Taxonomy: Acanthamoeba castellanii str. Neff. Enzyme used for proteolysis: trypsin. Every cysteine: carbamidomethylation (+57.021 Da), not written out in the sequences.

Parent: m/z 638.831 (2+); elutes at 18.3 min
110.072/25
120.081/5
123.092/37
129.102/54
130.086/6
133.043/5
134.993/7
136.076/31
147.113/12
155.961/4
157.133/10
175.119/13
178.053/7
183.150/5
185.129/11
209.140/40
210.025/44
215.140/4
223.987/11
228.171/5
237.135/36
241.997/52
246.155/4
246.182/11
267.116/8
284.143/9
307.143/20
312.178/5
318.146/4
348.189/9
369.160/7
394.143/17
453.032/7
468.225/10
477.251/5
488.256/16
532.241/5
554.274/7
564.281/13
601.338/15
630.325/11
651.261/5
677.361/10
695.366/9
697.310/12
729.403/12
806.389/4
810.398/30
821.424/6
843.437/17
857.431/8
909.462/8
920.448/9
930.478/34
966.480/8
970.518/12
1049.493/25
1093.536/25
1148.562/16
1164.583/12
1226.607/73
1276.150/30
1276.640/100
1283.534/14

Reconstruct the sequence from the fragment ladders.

The precursor's neutral mass is 1275.647 Da, given m/z 638.831 and charge 2+.

The y ladder begins at 19.018 (water plus a proton) and is read from the C-terminus:
y1 147.113: +128.095 = K
y2 307.143: +160.030 = C(+57.02)
y4 477.251: +170.108 = maybe A + V, or G + L/I; order not shown
y5 564.281: +87.030 = S
y6 677.361: +113.080 = L/I
y8 920.448: +243.087 = maybe D + Q, or E + N, or G + W; order not shown
y9 1049.493: +129.045 = E
y10 1148.562: +99.069 = V
Delta mass, final y ion to intact peptide (MH+): 128.09 = K

The b ions, taken from the N-terminus, build up from a proton (1.007):
b2 228.171: +227.164 = maybe K + V; order not shown
b? 857.431: +629.260 = a gap that this step does not resolve
b? 970.518: +113.087 = L/I
From: last b ion; to: whole peptide (MH+ - H2O); difference: 288.13 = maybe C(+57.02) + K; order not shown

Across the two ladders, b 857.431 to the complement of y 477.251: 57.02 = G

That gives KVE{243.087}LSGLCK; these steps do not settle the rest. Any L could be I.

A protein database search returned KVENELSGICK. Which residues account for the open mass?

243.087: NE, 243.086 by calculation
Total: 1275.649 Da calculated, 1275.647 Da from the precursor.

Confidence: 99%
Assigned peaks:
147.113	y1 +K
307.143	y2 +C
477.251	y4 +GI
564.281	y5 +S
677.361	y6 +L
920.448	y8 +NE
1049.493	y9 +E
1148.562	y10 +V
228.171	b2 +KV
857.431	b8
970.518	b9 +I
129.102	y1-H2O
130.086	y1-NH3
695.366	b6-H2O
348.189	b6-H2O²⁺
630.325	parent-NH3²⁺
133.043	imm(C(cam))